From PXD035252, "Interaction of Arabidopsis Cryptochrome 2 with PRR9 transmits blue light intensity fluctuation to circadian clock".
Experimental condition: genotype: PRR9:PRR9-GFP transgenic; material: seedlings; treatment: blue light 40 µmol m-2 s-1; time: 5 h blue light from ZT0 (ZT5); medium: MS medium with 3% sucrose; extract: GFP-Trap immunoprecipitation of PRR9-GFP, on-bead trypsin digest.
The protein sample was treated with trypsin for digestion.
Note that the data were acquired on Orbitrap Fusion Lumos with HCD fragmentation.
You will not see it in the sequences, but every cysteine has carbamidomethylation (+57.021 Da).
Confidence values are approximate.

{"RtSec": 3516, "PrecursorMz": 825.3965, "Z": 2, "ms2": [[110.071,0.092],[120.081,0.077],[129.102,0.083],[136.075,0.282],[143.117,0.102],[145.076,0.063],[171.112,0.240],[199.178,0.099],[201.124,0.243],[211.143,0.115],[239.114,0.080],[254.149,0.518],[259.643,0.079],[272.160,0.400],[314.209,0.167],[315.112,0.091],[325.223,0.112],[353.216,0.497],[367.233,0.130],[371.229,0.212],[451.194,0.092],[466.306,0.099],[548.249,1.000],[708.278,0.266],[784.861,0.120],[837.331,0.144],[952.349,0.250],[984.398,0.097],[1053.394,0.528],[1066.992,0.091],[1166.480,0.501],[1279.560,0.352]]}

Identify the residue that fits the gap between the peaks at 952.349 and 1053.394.
The residue matching the gap of 101.045 is threonine (T), residue mass 101.048.

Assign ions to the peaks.
451.194,y4
548.249,y5 +P
708.278,y6 +C
952.349,y8 +DE
1053.394,y9 +T
1166.480,y10 +I
1279.560,y11 +I
171.112,b2 +AV
272.160,b3 +T
371.229,b4 +V
129.102,y1-H2O
254.149,b3-H2O
353.216,b4-H2O
466.306,b5-H2O
143.117,a2
201.124,internal VT
314.209,internal TVI
315.112,internal CPG

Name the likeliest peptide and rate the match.
AVTVIITDECPGCSK
Estimated probability: 0.99